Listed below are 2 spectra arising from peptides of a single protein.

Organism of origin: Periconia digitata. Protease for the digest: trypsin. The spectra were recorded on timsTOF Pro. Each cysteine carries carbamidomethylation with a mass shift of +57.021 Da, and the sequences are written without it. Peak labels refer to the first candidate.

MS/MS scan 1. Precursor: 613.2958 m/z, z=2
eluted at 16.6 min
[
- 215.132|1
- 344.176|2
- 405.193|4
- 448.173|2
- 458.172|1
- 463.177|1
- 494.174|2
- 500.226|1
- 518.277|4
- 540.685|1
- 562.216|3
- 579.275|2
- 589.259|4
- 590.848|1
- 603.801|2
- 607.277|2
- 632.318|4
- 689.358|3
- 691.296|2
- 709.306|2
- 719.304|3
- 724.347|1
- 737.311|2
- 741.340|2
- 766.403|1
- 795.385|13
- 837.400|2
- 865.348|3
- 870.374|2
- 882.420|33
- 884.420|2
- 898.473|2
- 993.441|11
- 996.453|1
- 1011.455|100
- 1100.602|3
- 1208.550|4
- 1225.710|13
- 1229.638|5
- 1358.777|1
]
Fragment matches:
| m/z | ion |
|---|---|
| 344.176 | b3 |
| 405.193 | y3 |
| 518.277 | y4 |
| 632.318 | y5 |
| 691.296 | b6-NH3 |
| 795.385 | y6 |
| 882.420 | y7 |
| 993.441 | y8-H2O |
| 1011.455 | y8 |
Putative IDs: {"TIESYNIEEK": 0.99}

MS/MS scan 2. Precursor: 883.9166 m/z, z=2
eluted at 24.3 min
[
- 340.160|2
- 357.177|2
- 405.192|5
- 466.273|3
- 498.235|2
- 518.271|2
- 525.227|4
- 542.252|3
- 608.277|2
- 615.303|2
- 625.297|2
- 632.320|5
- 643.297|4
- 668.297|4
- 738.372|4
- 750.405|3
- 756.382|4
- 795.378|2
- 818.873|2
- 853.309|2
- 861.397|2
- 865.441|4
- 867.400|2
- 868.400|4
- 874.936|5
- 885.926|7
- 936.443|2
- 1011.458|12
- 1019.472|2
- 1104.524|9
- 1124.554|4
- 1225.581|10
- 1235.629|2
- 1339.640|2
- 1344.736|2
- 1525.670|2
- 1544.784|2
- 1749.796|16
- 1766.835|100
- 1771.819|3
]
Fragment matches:
| m/z | ion |
|---|---|
| 357.177 | b3 |
| 405.192 | y3 |
| 518.271 | y4 |
| 525.227 | b5-NH3 |
| 542.252 | b5 |
| 615.303 | y5-NH3 |
| 625.297 | b6-H2O |
| 632.320 | y5 |
| 643.297 | b6 |
| 738.372 | b7-H2O |
| 756.382 | b7 |
| 795.378 | y6 |
| 818.873 | y14-NH3^2 |
| 867.400 | b8-H2O |
| 868.400 | b8-NH3 |
| 1011.458 | y8 |
| 1124.554 | y9 |
| 1225.581 | y10 |
| 1339.640 | y11 |
| 1525.670 | y13 |
| 1766.835 | parent |
Putative IDs: {"LQDANTIESYNIEEK": 0.99}

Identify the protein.
UV excision repair protein RAD23 (PDIGIT_LOCUS3976, A0A9W4U8V3).

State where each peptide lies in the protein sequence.
LQDANTIESYNIEEK (50-64), TIESYNIEEK (55-64).

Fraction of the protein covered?
Coverage 4% (15/382 residues).